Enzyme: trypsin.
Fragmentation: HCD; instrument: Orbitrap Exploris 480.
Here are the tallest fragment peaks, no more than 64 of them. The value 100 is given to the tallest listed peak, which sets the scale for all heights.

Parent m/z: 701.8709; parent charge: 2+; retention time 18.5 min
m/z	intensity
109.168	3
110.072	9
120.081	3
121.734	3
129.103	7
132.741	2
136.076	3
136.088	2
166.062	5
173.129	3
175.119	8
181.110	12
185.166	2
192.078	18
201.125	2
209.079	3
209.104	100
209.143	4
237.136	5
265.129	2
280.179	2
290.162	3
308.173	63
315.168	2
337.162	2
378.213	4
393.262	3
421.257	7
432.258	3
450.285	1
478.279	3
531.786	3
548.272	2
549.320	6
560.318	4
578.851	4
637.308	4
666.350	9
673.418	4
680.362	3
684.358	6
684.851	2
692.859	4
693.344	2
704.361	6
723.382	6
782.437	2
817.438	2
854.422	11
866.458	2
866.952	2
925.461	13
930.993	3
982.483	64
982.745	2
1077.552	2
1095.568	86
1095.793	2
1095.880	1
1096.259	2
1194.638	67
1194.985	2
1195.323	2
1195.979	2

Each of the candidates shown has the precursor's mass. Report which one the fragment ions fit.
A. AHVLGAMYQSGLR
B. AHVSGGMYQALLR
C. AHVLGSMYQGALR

Candidate A.

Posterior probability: 0.99
Ions assigned: 175.12 = y1 +R | 432.26 = y4 +SGL | 560.32 = y5 +Q | 723.38 = y6 +Y | 854.42 = y7 +M | 925.46 = y8 +A | 982.48 = y9 +G | 1095.57 = y10 +L | 1194.64 = y11 +V | 666.35 = y12 2+ +H | 209.10 = b2 +AH | 308.17 = b3 +V | 421.26 = b4 +L | 478.28 = b5 +G | 549.32 = b6 +A | 680.36 = b7 +M | 1077.55 = y10-H2O | 290.16 = b3-H2O | 181.11 = a2 | 280.18 = a3 | 393.26 = a4 | 450.29 = a5 | 692.86 = prec-H2O 2+ | 237.14 = int(HV) | 110.07 = H immonium | 136.08 = Y immonium